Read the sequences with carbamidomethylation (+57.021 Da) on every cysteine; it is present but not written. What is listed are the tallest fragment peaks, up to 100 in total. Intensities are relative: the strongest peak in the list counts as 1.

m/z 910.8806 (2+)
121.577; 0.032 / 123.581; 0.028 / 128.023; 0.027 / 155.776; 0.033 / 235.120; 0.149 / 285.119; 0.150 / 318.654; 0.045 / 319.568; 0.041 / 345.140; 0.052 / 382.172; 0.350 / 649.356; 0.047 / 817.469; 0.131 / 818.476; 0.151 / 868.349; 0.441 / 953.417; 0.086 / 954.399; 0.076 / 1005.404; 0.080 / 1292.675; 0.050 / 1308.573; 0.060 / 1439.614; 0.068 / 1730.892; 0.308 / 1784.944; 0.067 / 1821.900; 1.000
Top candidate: AENDSWLHPEEMPHE (high)
Monoisotopic mass: 1819.7472 Da
Precursor error: -0.3 ppm
Cleavages seen: 5 of 14
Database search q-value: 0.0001
Measured neutral mass: 1819.747 Da
Fragment assignments: 285.119 y2+, 382.172 y3+, 868.349 y7+, 953.417 b8+, 1005.404 y8+, 1308.573 b11+, 1439.614 b12+

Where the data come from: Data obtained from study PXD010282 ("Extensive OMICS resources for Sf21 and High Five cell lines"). Species listed for the study: Spodoptera frugiperda and Trichoplusia ni. Sample details: strain: High Five; material: cells; extract: tryptic peptides, high pH reversed-phase prefractionated; method: MaxQuant Andromeda peak list, HCD FTMS. The peptides come from proteins digested with trypsin. Processing: isotope clusters collapsed and converted to charge 1; other peaks left as measured.